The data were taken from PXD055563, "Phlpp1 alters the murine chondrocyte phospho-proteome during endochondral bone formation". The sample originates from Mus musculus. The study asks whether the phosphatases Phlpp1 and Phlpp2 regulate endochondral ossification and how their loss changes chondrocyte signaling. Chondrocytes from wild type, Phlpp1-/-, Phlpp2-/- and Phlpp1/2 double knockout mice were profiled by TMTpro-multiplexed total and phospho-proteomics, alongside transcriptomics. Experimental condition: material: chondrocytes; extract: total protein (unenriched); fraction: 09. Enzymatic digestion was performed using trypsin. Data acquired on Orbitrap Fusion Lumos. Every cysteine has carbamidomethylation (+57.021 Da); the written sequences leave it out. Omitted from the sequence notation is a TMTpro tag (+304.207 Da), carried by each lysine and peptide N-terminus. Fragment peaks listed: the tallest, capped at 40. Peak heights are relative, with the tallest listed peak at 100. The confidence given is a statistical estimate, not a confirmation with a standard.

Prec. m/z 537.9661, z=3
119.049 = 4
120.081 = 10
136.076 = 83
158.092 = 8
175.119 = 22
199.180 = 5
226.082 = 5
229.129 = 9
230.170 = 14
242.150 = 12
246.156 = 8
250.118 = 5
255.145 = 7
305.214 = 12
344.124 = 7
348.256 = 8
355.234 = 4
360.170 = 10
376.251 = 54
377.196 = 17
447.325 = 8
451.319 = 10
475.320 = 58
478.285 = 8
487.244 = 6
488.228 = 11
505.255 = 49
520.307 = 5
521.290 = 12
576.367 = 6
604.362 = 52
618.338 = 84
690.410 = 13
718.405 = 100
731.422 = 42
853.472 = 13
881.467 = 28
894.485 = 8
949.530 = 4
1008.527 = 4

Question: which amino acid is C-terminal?
Arginine [R].

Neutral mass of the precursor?
1610.876 Da, from (m/z − 1.00728) × 3.

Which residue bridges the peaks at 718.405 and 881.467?
The gap equals 163.062 and corresponds to tyrosine (Y), which has a residue mass of 163.063.

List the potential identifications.
AVENYLIQMAR
Chance of being right: 99%

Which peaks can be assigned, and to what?
Imm-Y (136.076), y1-NH3 (158.092), y1 (175.119), y2-NH3 (229.129), internal IQ (242.150), y2 (246.156), whole tag (305.214), a1 (348.256), internal LIQ (355.234), y3-NH3 (360.170), b1 (376.251), y3 (377.196), a2 (447.325), b2 (475.320), y4-H2O (487.244), y4-NH3 (488.228), y4 (505.255), a3 (576.367), b3 (604.362), y5 (618.338), a4 (690.410), b4 (718.405), y6 (731.422), a5 (853.472), b5 (881.467), y7 (894.485), y8 (1008.527)

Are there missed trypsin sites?
The peptide contains none.

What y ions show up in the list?
y1, y2, y3, y4, y5, y6, y7 and y8.

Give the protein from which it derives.
Programmed cell death protein 5 (Pdcd5, P56812), residues 69 to 79.

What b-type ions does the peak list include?
b1, b2, b3, b4 and b5.